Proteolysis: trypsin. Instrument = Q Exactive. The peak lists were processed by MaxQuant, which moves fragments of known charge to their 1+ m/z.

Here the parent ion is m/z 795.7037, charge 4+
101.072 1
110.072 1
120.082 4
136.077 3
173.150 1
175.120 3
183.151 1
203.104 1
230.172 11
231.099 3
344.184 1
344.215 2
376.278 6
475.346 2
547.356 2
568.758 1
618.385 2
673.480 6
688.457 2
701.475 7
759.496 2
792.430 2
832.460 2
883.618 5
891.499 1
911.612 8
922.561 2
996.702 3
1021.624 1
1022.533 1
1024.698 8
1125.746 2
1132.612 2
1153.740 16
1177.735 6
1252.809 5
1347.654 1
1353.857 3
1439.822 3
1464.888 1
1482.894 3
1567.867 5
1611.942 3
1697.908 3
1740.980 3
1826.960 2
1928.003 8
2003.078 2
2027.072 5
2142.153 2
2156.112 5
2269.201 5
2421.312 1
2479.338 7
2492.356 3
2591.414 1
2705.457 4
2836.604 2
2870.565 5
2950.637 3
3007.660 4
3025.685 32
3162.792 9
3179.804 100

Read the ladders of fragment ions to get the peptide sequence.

Precursor m/z 795.7037, charge 4+, neutral mass 3178.786 Da.

Series: y; read from: C-terminus; start: water plus a proton (19.018):
y1 376.278: +357.260 = K(+229.16)
y2 475.346: +99.068 = V
y4 688.457: +213.111 = perhaps G + R, or N + V (order unknown)
y5 759.496: +71.039 = A
y6 922.561: +163.065 = Y
y7 1021.624: +99.063 = V
y8 1177.735: +156.111 = R
y10 1439.822: +262.087 = perhaps D + F, or M + M (order unknown)
y12 1697.908: +258.086 = possibly E + E
y13 1826.960: +129.052 = E
y14 1928.003: +101.043 = T
y15 2027.072: +99.069 = V
y16 2156.112: +129.040 = E
y17 2269.201: +113.089 = L/I
y19 2479.338: +210.137 = perhaps L/I + P (order unknown)
y20 2836.604: +357.266 = K(+229.16)
From the final y ion to the whole peptide (MH+): 343.19 = N with the terminal +229.16

In the b series, reading runs from the N-terminus and begins at a proton (1.007):
b1 344.215: +343.208 = N with the terminal +229.16
b2 701.475: +357.260 = K(+229.16)
b4 911.612: +210.137 = perhaps L/I + P (order unknown)
b5 1024.698: +113.086 = L/I
b6 1153.740: +129.042 = E
b7 1252.809: +99.069 = V
b8 1353.857: +101.048 = T
b9 1482.894: +129.037 = E
b10 1611.942: +129.048 = E
b11 1740.980: +129.038 = E
b13 2003.078: +262.098 = perhaps D + F, or M + M (order unknown)
b? 2421.312: +418.234 = unidentified residues
b? 2492.356: +71.044 = A
b? 2591.414: +99.058 = V
b? 2705.457: +114.043 = N
Last b -> MH+ - H2O (whole peptide): 456.33 = perhaps K(+229.16) + V (order unknown)

Sequence with mass gaps: [+229.1629]-NK[+229.1629]{210.137}LEVTEEE{262.098}RVYAVNVK[+229.1629]. L stands for leucine or isoleucine, which have the same mass.

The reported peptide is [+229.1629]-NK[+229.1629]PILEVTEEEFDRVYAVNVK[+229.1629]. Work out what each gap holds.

PI weighs 210.137, for the gap of 210.137.
FD weighs 262.095, for the gap of 262.098.
Peptide mass: 3178.785 Da (calculated).

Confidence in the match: 0.99
Fragment matches: imm(F) (120.082), imm(Y) (136.077), TE-CO internal (203.104), tag ion (230.172), TE internal (231.099), b1+ (344.215), y1+ (376.278), y2+ (475.346), a2+ (673.480), y4+ (688.457), b2+ (701.475), y5+ (759.496), a4+ (883.618), b4+ (911.612), y6+ (922.561), a5+ (996.702), y7+ (1021.624), b5+ (1024.698), a6+ (1125.746), b6+ (1153.740), y8+ (1177.735), b7+ (1252.809), b8+ (1353.857), y10+ (1439.822), b9-H2O+ (1464.888), b9+ (1482.894), b10+ (1611.942), y12+ (1697.908), b11+ (1740.980), y13+ (1826.960), y14+ (1928.003), b13+ (2003.078), y15+ (2027.072), b14-NH3+ (2142.153), y16+ (2156.112), y17+ (2269.201), b16+ (2421.312), y19+ (2479.338), b17+ (2492.356), b18+ (2591.414), b19+ (2705.457), y20+ (2836.604), precursor+ (3179.804)